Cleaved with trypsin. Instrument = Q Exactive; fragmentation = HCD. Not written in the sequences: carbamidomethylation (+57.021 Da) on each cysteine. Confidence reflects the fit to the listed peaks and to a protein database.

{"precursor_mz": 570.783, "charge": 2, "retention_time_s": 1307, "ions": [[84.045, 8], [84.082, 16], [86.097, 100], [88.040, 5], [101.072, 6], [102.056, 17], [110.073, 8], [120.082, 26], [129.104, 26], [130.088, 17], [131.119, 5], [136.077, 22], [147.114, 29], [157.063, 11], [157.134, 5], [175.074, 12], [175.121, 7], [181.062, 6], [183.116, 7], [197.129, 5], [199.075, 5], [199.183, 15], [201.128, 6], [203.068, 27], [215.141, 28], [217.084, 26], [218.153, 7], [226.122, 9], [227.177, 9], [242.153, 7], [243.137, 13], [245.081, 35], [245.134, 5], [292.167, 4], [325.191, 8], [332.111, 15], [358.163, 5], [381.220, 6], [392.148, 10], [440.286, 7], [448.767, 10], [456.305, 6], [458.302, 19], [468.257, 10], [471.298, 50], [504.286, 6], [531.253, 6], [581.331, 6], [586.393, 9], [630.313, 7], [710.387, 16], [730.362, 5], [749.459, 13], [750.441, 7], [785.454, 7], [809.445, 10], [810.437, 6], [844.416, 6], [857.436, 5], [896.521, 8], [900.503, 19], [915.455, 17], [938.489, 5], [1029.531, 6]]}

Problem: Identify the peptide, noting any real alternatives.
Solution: SDEVELSYAK
Est. probability: 0.99

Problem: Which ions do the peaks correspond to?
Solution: immonium E-H2O = 84.045, immonium K-NH3 = 84.082, immonium L/I = 86.097, immonium D = 88.040, immonium E = 102.056, y1-H2O = 129.104, y1-NH3 = 130.088, immonium Y = 136.077, y1 = 147.114, a2 = 175.074, y2-NH3 = 201.128, b2 = 203.068, y2 = 218.153, b3 = 332.111, internal-EVE = 358.163, y3 = 381.220, y4 = 468.257, y5 = 581.331, y6 = 710.387, y7 = 809.445, y8 = 938.489